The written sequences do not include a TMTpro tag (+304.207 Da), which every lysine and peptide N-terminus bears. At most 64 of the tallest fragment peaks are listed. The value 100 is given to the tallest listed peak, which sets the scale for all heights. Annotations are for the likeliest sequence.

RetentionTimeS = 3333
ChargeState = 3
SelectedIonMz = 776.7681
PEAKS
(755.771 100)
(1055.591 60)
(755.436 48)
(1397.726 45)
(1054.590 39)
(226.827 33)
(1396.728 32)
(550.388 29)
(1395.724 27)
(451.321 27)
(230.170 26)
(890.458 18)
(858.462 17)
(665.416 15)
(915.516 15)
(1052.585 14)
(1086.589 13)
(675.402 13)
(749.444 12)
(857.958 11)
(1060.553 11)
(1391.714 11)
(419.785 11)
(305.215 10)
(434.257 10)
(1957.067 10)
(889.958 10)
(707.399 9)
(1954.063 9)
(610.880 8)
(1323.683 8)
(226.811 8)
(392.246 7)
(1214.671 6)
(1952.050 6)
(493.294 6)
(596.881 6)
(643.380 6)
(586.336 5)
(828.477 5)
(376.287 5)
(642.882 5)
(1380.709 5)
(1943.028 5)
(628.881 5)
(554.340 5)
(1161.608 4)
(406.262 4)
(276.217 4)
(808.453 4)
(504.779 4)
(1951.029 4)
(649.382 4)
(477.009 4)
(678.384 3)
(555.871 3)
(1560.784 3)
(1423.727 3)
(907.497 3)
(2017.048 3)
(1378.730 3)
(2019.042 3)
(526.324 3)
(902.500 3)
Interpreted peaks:
tag ion	305.215
a1	406.262
b1	434.257
y1	451.321
y2	550.388
b5++	586.336
b6++	642.882
b6++ isotope	643.380
y3	665.416
b7++	707.399
precursor-CH4SO+++	755.436
precursor-CH4SO+++ isotope	755.771
y4	828.477
b10++	889.958
b10++ isotope	890.458
y5	915.516
Matches:
#1 EKM[Oxidation]TGLESYDVK 99%
PTMs: oxidation on M3
Theoretical neutral mass: 2327.2864 Da
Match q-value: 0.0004
Neutral mass: 2327.282 Da

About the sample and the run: Cleavage enzyme: trypsin. Spectrometer: Orbitrap Fusion Lumos.